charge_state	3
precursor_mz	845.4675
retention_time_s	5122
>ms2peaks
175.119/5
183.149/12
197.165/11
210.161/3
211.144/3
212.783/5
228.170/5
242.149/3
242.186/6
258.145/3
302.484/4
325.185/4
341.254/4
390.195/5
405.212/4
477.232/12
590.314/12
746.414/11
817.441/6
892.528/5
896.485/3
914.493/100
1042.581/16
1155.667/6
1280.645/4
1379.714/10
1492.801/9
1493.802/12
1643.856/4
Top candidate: KVLGSFLFTGDDVLKPAGVLSGGEK - 0.99
Molecular formula: C116H188N28O35 | Calculated mass: 2533.3792 Da | Precursor mass error: +0.6 ppm | Explained intensity: 85% | Backbone bonds with an ion: 12 of 24 | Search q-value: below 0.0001 | Order not shown by the fragments: K1-V2, G4-F8, T9-D12, G18-V19, G22-K25
Explained peaks:
210.161,b2-H2O+
211.144,b2-NH3+
228.170,b2+
242.186,LK internal
258.145,y2-H2O+
325.185,PAGV internal
341.254,b3+
390.195,y4+
405.212,LGSF internal
477.232,y5+
590.314,y6+
746.414,y8+
817.441,y9+
892.528,b8+
896.485,y10-H2O+
914.493,y10+
1042.581,y11+
1155.667,y12+
1280.645,b12+
1379.714,b13+
1492.801,b14+
1493.802,b14+ M+1

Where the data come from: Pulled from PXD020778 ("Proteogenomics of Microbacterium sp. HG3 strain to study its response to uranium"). The biological source of the sample is Microbacterium sp. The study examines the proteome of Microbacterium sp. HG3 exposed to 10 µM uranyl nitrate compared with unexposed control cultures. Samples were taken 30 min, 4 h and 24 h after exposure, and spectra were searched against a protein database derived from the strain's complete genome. Experimental condition: strain: HG3. Proteolysis: trypsin. The mass spectrometer used for acquisition was Q Exactive HF.